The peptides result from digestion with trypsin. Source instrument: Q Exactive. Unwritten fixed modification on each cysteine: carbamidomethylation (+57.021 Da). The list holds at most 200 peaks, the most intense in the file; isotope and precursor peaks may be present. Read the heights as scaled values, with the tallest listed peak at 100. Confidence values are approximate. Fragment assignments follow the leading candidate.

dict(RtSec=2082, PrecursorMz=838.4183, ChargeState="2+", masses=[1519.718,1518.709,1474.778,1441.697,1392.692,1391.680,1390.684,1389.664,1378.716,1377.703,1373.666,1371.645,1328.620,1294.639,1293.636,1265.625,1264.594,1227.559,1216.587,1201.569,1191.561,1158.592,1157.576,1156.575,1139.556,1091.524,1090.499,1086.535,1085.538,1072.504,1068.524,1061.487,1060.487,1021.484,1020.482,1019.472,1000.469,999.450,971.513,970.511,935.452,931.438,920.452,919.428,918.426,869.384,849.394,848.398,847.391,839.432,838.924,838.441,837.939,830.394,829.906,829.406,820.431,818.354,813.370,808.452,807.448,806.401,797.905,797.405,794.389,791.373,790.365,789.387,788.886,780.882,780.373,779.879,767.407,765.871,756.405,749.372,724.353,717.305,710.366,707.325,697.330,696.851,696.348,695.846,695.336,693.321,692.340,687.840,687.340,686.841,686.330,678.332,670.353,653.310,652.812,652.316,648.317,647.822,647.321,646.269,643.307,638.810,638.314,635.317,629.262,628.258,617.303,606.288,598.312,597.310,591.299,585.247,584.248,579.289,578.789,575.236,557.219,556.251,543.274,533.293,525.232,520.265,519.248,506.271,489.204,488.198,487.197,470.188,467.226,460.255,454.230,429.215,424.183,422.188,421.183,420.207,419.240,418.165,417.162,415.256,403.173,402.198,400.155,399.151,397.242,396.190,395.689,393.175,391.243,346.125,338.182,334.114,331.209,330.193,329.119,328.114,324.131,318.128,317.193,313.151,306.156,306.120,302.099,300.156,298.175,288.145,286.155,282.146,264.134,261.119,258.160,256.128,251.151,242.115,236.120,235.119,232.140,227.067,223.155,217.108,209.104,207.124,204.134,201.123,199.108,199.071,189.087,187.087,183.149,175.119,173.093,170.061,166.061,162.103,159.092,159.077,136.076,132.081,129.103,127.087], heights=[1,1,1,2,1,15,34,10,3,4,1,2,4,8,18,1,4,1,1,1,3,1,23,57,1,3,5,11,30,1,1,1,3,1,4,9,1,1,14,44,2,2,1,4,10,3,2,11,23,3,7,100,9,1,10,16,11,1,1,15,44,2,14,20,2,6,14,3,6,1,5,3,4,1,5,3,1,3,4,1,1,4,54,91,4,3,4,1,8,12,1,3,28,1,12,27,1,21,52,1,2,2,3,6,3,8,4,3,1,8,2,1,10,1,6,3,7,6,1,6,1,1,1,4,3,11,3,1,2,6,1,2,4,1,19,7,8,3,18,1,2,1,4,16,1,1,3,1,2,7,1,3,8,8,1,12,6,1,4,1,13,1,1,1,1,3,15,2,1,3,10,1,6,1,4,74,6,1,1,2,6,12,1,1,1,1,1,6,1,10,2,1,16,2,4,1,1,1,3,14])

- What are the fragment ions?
  175.12: y1, 232.14: y2, 331.21: y3, 460.26: y4, 597.31: y5, 807.45: y7, 970.51: y8, 1085.54: y9, 543.27: y9(2+), 1156.58: y10, 578.79: y10(2+), 1293.64: y11, 647.32: y11(2+), 1390.68: y12, 695.85: y12(2+), 788.89: y13(2+), 286.16: b2, 520.27: b4, 591.30: b5, 1216.59: b10, 1139.56: y10-NH3, 638.31: y11-H2O(2+), 1373.67: y12-NH3, 686.84: y12-H2O(2+), 779.88: y13-H2O(2+), 780.37: y13-NH3(2+), 258.16: a2, 207.12: internal PH-CO, 209.10: internal HA, 223.16: internal LH-CO, 235.12: internal PH, 251.15: internal LH, 306.16: internal PHA, 324.13: internal HAD, 421.18: internal PHAD, 487.20: internal HADY, 584.25: internal PHADY, 136.08: Y immonium, 159.09: W immonium, 236.12: internal PH isotope, 422.19: internal PHAD isotope, 579.29: y10(2+) isotope, 585.25: internal PHADY isotope, 598.31: y5 isotope, 638.81: y11-H2O(2+) isotope, 647.82: y11(2+) isotope, 687.34: y12-H2O(2+) isotope, 687.84: y12-H2O(2+) 2nd isotope, 696.35: y12(2+) isotope, 696.85: y12(2+) 2nd isotope, 789.39: y13(2+) isotope, 808.45: y7 isotope, 971.51: y8 isotope, 1086.54: y9 isotope, 1157.58: y10 isotope, 1294.64: y11 isotope, 1391.68: y12 isotope, 1392.69: y12 2nd isotope

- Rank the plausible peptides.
  VWPHADYPLHEVGR
Confidence: confident, 99%

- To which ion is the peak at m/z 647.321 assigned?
  The peak at m/z 647.321 belongs to y11(2+), i.e. the last 11 residues (HADYPLHEVGR), charge 2+.

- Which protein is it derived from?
  Catalase (katA, Q0RKZ4), residues 289 to 302.

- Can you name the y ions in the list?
  y1, y2, y3, y4, y5, y7, y8, y9, y10, y11, y12 and y13.